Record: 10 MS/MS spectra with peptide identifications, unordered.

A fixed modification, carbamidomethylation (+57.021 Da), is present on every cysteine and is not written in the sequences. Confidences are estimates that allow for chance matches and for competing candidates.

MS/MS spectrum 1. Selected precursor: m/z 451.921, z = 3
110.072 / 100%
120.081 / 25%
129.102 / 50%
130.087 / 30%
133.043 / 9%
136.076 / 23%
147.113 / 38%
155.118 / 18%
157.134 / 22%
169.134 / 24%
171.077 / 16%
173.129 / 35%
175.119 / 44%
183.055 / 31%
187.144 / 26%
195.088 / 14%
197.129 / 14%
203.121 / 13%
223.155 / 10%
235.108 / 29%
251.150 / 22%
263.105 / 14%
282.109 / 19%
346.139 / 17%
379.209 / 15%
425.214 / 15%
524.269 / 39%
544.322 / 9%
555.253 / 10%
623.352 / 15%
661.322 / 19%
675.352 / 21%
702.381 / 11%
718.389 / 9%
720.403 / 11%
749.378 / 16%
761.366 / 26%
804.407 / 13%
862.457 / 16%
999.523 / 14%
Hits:
1. LGALHLTQSTGQK 0.90
Peaks accounted for: 147.113 (y_1); 749.378 (y_7); 862.457 (y_8); 999.523 (y_9); 129.102 (y_1-H2O); 130.087 (y_1-NH3); 379.209 (internal GALH); 110.072 (H immonium)

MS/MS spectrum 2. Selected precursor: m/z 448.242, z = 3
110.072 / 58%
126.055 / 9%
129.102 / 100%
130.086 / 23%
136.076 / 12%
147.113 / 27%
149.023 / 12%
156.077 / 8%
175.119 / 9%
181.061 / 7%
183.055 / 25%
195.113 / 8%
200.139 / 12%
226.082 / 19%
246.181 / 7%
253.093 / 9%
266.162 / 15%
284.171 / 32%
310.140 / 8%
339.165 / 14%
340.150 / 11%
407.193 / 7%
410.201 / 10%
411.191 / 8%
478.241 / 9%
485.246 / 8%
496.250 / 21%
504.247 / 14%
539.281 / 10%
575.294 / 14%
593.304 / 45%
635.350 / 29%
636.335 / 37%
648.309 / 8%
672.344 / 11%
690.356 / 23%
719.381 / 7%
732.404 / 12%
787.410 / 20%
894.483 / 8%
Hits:
1. QDLAKPPPPDHK 0.99
Peaks accounted for: 147.113 (y_1); 284.171 (y_2); 496.250 (y_4); 593.304 (y_5); 690.356 (y_6); 787.410 (y_7); 129.102 (y_1-H2O); 130.086 (y_1-NH3); 266.162 (y_2-H2O); 478.241 (y_4-H2O); 575.294 (y_5-H2O); 672.344 (y_6-H2O); 226.082 (b_2-H2O); 339.165 (b_3-H2O); 340.150 (b_3-NH3); 410.201 (b_4-H2O); 411.191 (b_4-NH3); 539.281 (b_5-NH3); 635.350 (b_6-H2O); 636.335 (b_6-NH3); 732.404 (b_7-H2O); 195.113 (internal PP); 200.139 (internal AK); 253.093 (internal DH); 310.140 (internal PPD); 407.193 (internal PPPD); 504.247 (internal PPPPD); 110.072 (H immonium)

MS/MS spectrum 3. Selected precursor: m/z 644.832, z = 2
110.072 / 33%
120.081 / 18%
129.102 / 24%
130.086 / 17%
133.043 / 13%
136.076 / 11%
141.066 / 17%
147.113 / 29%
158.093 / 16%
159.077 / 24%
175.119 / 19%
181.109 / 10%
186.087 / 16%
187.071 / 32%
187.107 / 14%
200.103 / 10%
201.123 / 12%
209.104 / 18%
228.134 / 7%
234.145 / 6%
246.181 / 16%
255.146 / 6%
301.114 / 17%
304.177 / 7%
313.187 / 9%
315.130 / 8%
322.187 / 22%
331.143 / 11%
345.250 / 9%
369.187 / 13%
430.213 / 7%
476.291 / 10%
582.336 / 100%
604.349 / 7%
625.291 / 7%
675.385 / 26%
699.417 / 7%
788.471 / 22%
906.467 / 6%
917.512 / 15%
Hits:
1. GENAELAQMVVK 0.99
Peaks accounted for: 147.113 (y_1); 246.181 (y_2); 345.250 (y_3); 476.291 (y_4); 604.349 (y_5); 675.385 (y_6); 788.471 (y_7); 917.512 (y_8); 187.071 (b_2); 301.114 (b_3); 129.102 (y_1-H2O); 130.086 (y_1-NH3); 159.077 (a_2); 313.187 (internal LAQ); 315.130 (internal ENA); 331.143 (internal AQM); 430.213 (internal AQMV)

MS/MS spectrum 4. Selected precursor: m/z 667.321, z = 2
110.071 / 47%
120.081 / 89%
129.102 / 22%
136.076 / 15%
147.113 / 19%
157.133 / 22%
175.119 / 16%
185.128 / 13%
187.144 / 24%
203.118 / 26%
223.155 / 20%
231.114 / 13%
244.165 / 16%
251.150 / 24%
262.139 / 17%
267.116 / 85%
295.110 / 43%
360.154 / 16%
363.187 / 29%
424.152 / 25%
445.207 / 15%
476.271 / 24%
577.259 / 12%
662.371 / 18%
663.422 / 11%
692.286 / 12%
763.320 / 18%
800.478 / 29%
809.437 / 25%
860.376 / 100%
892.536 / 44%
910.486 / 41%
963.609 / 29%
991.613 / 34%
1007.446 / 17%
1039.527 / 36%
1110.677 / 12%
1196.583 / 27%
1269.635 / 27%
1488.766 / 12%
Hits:
1. M[+15.9949]FETFSVLTDK 0.99
Peaks accounted for: 147.113 (y_1); 262.139 (y_2); 363.187 (y_3); 476.271 (y_4); 662.371 (y_6); 809.437 (y_7); 910.486 (y_8); 1039.527 (y_9); 295.110 (b_2); 424.152 (b_3); 129.102 (y_1-H2O); 231.114 (b_2-CH4SO); 360.154 (b_3-CH4SO); 267.116 (a_2); 120.081 (F immonium)

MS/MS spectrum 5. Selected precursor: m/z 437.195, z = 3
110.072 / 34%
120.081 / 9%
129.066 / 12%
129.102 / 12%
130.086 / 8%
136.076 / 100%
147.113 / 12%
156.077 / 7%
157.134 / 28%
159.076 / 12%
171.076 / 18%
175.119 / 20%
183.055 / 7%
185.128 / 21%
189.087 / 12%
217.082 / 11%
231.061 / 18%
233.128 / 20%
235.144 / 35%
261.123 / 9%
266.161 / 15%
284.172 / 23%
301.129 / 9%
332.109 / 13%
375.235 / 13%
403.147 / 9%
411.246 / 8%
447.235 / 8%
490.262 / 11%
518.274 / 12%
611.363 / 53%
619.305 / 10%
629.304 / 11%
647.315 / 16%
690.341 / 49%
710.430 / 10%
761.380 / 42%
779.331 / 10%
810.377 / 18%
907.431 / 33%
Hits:
1. TDDAPYEAYHK 0.99
Peaks accounted for: 147.113 (y_1); 284.172 (y_2); 447.235 (y_3); 518.274 (y_4); 647.315 (y_5); 810.377 (y_6); 907.431 (y_7); 217.082 (b_2); 332.109 (b_3); 403.147 (b_4); 129.102 (y_1-H2O); 130.086 (y_1-NH3); 266.161 (y_2-H2O); 629.304 (y_5-H2O); 189.087 (a_2); 231.061 (internal DD); 233.128 (internal PY-CO); 261.123 (internal PY); 301.129 (internal YH); 110.072 (H immonium); 136.076 (Y immonium)

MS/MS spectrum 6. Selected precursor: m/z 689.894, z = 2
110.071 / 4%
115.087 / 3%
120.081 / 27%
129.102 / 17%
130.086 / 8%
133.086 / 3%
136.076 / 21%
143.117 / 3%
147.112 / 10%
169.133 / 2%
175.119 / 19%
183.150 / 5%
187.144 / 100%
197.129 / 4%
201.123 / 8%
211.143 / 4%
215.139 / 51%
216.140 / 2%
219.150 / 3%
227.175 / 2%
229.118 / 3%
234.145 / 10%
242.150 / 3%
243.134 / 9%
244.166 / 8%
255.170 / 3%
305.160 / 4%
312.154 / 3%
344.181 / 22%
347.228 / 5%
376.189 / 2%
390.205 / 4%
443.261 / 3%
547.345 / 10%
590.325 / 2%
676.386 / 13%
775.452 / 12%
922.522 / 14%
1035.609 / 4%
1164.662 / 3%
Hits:
1. TLELFVESLLSK 0.99
Peaks accounted for: 147.112 (y_1); 234.145 (y_2); 347.228 (y_3); 547.345 (y_5); 676.386 (y_6); 775.452 (y_7); 922.522 (y_8); 1035.609 (y_9); 215.139 (b_2); 344.181 (b_3); 129.102 (y_1-H2O); 130.086 (y_1-NH3); 197.129 (b_2-H2O); 187.144 (a_2); 201.123 (internal SL); 227.175 (internal LL); 229.118 (internal VE); 243.134 (internal LE); 376.189 (internal FVE); 120.081 (F immonium); 216.140 (b_2 isotope)

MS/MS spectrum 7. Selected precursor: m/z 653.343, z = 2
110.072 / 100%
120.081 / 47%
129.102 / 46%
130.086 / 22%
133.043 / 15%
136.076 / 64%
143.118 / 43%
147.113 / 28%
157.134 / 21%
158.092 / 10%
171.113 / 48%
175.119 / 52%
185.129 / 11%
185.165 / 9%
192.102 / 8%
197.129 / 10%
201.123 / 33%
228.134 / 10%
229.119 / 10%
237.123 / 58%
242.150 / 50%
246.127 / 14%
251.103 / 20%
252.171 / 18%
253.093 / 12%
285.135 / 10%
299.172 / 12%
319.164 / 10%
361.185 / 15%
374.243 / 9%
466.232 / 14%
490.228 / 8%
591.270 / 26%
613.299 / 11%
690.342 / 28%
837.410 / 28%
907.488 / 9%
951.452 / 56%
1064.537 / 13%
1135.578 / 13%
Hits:
1. GIAINFVTEADR 0.99
Peaks accounted for: 175.119 (y_1); 361.185 (y_3); 490.228 (y_4); 591.270 (y_5); 690.342 (y_6); 837.410 (y_7); 951.452 (y_8); 1064.537 (y_9); 1135.578 (y_10); 171.113 (b_2); 242.150 (b_3); 158.092 (y_1-NH3); 143.118 (a_2); 157.134 (internal IA-CO); 185.129 (internal IA); 201.123 (internal VT); 228.134 (internal IN); 299.172 (internal AIN); 120.081 (F immonium)

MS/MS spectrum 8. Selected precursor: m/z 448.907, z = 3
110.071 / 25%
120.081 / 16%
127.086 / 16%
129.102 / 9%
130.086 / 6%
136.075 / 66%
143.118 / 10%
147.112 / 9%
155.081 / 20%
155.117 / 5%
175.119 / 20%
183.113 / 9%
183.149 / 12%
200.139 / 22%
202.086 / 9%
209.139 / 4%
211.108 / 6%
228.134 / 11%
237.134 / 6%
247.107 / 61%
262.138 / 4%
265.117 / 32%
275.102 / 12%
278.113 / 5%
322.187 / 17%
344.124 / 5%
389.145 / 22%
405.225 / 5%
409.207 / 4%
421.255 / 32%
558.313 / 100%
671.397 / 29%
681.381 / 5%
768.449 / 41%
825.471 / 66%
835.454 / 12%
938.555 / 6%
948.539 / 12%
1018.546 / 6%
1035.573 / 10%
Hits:
1. EYNLGPLHVFR 0.99
Peaks accounted for: 175.119 (y_1); 322.187 (y_2); 421.255 (y_3); 558.313 (y_4); 671.397 (y_5); 768.449 (y_6); 825.471 (y_7); 938.555 (y_8); 1035.573 (y_9-NH3); 275.102 (b_2-H2O); 389.145 (b_3-H2O); 265.117 (a_2); 127.086 (internal GP-CO); 155.081 (internal GP); 200.139 (internal NL-CO); 209.139 (internal HV-CO); 228.134 (internal NL); 237.134 (internal HV); 278.113 (internal YN); 405.225 (internal GPLH); 110.071 (H immonium); 120.081 (F immonium); 136.075 (Y immonium)

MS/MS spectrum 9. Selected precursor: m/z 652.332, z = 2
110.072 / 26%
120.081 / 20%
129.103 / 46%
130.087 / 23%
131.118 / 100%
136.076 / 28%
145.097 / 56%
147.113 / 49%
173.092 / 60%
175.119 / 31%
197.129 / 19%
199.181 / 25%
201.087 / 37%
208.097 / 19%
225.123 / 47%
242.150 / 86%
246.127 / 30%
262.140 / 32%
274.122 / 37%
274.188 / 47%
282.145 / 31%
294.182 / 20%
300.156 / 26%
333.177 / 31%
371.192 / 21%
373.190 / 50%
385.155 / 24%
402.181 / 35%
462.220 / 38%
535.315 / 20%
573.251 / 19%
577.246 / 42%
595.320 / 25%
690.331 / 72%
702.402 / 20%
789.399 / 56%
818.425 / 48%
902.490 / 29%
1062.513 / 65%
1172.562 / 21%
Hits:
1. LQCLVLDEADK 0.99
Peaks accounted for: 147.113 (y_1); 262.140 (y_2); 333.177 (y_3); 462.220 (y_4); 577.246 (y_5); 690.331 (y_6); 789.399 (y_7); 902.490 (y_8); 1062.513 (y_9); 242.150 (b_2); 402.181 (b_3); 129.103 (y_1-H2O); 130.087 (y_1-NH3); 1172.562 (y_10-H2O); 225.123 (b_2-NH3); 385.155 (b_3-NH3); 173.092 (internal EA-CO); 201.087 (internal EA); 246.127 (internal CL-CO); 274.122 (internal CL); 373.190 (internal CLV)

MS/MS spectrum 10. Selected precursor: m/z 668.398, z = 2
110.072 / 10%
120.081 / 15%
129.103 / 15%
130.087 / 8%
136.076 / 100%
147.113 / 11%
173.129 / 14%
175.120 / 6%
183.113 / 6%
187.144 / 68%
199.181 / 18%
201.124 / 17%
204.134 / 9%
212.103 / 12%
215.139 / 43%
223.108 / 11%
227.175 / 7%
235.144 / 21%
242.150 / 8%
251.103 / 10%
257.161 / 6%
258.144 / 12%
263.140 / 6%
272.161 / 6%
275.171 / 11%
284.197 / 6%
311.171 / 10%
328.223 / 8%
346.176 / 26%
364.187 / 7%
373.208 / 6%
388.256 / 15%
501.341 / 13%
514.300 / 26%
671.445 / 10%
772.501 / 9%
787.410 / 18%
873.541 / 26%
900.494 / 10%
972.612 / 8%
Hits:
1. ISYVTTGILLQK 0.99
Peaks accounted for: 147.113 (y_1); 275.171 (y_2); 388.256 (y_3); 501.341 (y_4); 671.445 (y_6); 772.501 (y_7); 873.541 (y_8); 972.612 (y_9); 201.124 (b_2); 364.187 (b_3); 129.103 (y_1-H2O); 130.087 (y_1-NH3); 257.161 (y_2-H2O); 258.144 (y_2-NH3); 183.113 (b_2-H2O); 346.176 (b_3-H2O); 173.129 (a_2); 199.181 (internal IL-CO); 223.108 (internal SY-CO); 227.175 (internal IL); 235.144 (internal YV-CO); 242.150 (internal LQ); 251.103 (internal SY); 263.140 (internal YV); 272.161 (internal TGI); 284.197 (internal GIL); 373.208 (internal TTGI); 136.076 (Y immonium)

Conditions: Species listed for the study: Spodoptera frugiperda and Trichoplusia ni. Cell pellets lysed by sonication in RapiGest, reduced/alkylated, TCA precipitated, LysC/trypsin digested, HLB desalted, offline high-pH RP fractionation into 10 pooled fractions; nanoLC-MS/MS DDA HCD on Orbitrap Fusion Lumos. The proteins were cleaved with trypsin. The software merged each recognised isotope cluster into one peak at charge 1.